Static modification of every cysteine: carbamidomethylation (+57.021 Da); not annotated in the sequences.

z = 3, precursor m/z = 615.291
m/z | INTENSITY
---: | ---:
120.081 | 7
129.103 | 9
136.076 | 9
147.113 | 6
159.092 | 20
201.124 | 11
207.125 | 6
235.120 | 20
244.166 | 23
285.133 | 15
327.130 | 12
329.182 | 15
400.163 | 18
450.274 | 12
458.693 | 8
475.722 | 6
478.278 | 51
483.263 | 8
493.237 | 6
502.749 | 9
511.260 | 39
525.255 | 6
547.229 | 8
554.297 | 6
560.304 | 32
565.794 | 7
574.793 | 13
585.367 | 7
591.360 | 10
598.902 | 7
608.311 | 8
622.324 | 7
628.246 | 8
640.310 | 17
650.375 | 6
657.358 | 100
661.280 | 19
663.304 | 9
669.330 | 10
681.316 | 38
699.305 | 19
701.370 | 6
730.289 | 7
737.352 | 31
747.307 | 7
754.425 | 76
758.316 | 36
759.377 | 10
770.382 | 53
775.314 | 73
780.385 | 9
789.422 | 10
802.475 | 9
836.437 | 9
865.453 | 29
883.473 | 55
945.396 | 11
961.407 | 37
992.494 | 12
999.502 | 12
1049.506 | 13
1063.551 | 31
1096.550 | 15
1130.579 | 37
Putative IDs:
#1 FHDFNNWEYLPHPK | 99%
Modifications: none
Bonds covered: 11 of 13
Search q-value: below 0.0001
Residues the ladder does not order: F1-H2, P11-H12
Interpreted peaks: {"y1": 147.11, "y2": 244.17, "y4": 478.28, "y5": 591.36, "y6": 754.43, "y7": 883.47, "b2": 285.13, "b3": 400.16, "b4": 547.23, "b5": 661.28, "b6": 775.31, "b7": 961.41, "y1-H2O": 129.10, "y7-H2O": 865.45, "y10-H2O++": 640.31, "imm. F": 120.08, "imm. Y": 136.08, "imm. W": 159.09}

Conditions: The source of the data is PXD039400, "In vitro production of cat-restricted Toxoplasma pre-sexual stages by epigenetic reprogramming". The study covers Homo sapiens and Toxoplasma gondii RH. The proteins were cleaved with trypsin. Mass spectrometer: Q Exactive HF.